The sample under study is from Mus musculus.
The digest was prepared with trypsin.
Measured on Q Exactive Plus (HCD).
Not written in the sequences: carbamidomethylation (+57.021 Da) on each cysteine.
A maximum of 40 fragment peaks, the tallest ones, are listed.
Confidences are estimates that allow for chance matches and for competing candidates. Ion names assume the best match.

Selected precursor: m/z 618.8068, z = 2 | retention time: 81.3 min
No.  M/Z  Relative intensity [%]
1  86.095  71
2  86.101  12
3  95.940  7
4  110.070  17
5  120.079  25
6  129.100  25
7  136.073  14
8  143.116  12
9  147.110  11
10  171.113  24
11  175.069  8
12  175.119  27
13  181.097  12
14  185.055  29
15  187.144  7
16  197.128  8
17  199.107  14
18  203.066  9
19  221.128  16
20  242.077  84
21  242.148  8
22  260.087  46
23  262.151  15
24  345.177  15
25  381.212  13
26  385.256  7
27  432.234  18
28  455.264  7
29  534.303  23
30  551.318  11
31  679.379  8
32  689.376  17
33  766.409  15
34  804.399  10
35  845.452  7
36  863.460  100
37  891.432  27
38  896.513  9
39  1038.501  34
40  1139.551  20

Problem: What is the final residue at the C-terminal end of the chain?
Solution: R (arginine).

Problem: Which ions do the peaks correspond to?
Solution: [(175.12, "y1 +R"), (689.38, "y5"), (804.40, "y6 +D"), (891.43, "y7 +S"), (1038.50, "y8 +F"), (1139.55, "y9 +T"), (199.11, "b2 +PT"), (181.10, "b2-H2O"), (171.11, "a2"), (86.10, "immonium L/I"), (120.08, "immonium F")]

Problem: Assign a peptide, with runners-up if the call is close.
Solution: PTFSDCQLLR (99%)